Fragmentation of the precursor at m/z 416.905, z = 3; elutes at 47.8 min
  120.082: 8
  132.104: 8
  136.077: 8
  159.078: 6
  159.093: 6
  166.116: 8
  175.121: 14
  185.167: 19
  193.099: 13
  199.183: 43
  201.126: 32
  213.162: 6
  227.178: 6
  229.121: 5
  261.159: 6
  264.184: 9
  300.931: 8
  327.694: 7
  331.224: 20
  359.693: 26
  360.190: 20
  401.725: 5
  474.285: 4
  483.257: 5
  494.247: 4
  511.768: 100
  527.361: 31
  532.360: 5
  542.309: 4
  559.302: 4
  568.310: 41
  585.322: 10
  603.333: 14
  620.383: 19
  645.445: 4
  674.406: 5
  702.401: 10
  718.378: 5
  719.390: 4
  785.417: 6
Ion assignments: y8²⁺ = 511.768 | a2 = 199.183 | y9²⁺ = 568.310 | int LD-CO = 201.126 | y2 = 331.224 | y1 = 175.121 | imm(Y) = 136.077 | y2²⁺ = 166.116 | y6-NH3 = 785.417 | b2 = 227.178 | imm(W) = 159.093 | y6²⁺ = 401.725 | int LD = 229.121 | y7²⁺ = 483.257 | y4-NH3 = 542.309 | y9-H2O²⁺ = 559.302
Candidate peptides:
* IIGYGWLDRR [99%]
Chemical formula: C58H89N17O14
Explained intensity: 55%
Cleavages seen: 6 of 9
Neutral mass: 1247.693 Da
Order not fixed by the main ion series: G5-D8

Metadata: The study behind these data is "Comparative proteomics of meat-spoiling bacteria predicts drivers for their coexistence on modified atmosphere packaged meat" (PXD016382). Recorded for this sample: material: bacterial cells; medium: meat simulation medium; time: exponential growth phase. Protease for the digest: trypsin. Mass spectrometer: Q Exactive HF-X. Fragmentation method: HCD.